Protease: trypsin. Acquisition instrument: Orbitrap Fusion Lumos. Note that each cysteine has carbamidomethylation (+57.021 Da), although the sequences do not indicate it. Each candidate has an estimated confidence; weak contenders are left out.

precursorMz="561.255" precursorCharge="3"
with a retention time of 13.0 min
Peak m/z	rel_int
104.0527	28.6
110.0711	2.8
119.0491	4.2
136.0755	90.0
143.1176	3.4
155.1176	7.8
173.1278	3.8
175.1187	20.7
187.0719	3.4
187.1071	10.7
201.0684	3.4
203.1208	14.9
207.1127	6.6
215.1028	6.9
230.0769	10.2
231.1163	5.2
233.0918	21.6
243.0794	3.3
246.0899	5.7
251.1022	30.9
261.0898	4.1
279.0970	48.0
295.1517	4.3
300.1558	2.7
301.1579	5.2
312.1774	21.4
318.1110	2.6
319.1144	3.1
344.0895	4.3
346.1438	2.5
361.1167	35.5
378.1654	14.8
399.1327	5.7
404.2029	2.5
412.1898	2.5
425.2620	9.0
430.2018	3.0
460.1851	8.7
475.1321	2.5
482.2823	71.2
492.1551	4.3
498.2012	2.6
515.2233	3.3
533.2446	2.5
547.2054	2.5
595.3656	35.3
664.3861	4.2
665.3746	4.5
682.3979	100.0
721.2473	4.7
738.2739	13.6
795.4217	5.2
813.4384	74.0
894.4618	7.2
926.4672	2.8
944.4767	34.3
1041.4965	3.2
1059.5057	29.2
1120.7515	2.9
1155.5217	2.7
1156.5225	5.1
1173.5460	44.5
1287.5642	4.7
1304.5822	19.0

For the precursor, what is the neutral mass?
That works out to 1680.743 Da: (m/z − 1.00728) × 3.

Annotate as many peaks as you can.
175.1187	y1+ +R
312.1774	y2+ +H
425.2620	y3+ +I
482.2823	y4+ +G
595.3656	y5+ +L
682.3979	y6+ +S
813.4384	y7+ +M
944.4767	y8+ +M
1059.5057	y9+ +D
1173.5460	y10+ +N
1304.5822	y11+ +M
279.0970	b2+ +YD
378.1654	b3+ +V
738.2739	b6+ +MND
295.1517	y2-NH3+
664.3861	y6-H2O+
665.3746	y6-NH3+
795.4217	y7-H2O+
926.4672	y8-H2O+
1041.4965	y9-H2O+
1156.5225	y10-NH3+
1287.5642	y11-NH3+
261.0898	b2-H2O+
721.2473	b6-NH3+
251.1022	a2+
187.1071	internal DV-CO
203.1208	internal VM-CO
215.1028	internal DV
230.0769	internal ND
231.1163	internal VM
246.0899	internal MN
346.1438	internal DVM
361.1167	internal MND
460.1851	internal DVMN
492.1551	internal MNDM
104.0527	immonium M
110.0711	immonium H
136.0755	immonium Y

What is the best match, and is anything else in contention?
YDVMNDMMSLGIHR
Probability correct: 99%
Could also be: n/a